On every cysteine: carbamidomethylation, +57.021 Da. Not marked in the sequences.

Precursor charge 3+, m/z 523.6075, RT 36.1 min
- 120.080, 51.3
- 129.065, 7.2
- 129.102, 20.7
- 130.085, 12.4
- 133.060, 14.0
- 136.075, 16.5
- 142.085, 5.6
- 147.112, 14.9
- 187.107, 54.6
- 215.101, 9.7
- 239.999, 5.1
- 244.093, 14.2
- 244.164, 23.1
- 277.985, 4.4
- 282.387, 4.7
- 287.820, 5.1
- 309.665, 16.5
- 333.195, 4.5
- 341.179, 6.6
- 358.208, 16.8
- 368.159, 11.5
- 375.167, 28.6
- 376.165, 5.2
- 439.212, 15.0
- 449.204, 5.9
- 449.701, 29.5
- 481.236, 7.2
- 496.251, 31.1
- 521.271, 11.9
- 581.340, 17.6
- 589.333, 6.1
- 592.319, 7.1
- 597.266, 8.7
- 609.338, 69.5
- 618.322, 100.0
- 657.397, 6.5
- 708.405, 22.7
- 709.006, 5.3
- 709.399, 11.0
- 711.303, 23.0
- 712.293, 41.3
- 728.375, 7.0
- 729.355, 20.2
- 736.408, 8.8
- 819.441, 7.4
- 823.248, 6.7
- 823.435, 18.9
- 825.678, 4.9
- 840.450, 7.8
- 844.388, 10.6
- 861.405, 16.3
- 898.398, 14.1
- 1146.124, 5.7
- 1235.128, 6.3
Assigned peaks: 147.11 y1 +K; 244.16 y2 +P; 358.21 y3 +N; 521.27 y4 +Y; 618.32 y5 +P; 309.67 y5++; 861.41 y7 +DQ; 333.20 b3 +KGF; 496.25 b4 +Y; 609.34 b5 +I; 708.41 b6 +V; 823.44 b7 +D; 129.10 y1-H2O; 130.09 y1-NH3; 341.18 y3-NH3; 729.36 y6-NH3; 844.39 y7-NH3; 592.32 b5-NH3; 581.34 a5; 187.11 VD-CO internal; 215.10 VD internal; 244.09 DQ internal; 368.16 GFY internal; 375.17 PYN internal; 120.08 imm. F; 136.08 imm. Y
Best match: KGFYIVDQPYNPK, confident, 99%
PTMs: none | Molecular formula: C75H109N17O20 | Calculated mass: 1567.8035 Da | Share of listed intensity explained: 69% | Bonds covered: 10 of 12 | Protein: glutamate--tRNA ligase (ears-1, Q23315) | Position in protein: 674-686 | Taxon: Caenorhabditis elegans | Order taken from the database: K1-F3

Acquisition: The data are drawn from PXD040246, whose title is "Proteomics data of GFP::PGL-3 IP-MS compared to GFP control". The sample was prepared from Caenorhabditis elegans. Experimental condition: material: embryos; treatment: heat stress (26 °C); extract: GFP-Trap immunoprecipitation. Proteins were cut into peptides with trypsin. Acquired on Orbitrap Exploris 480 with HCD.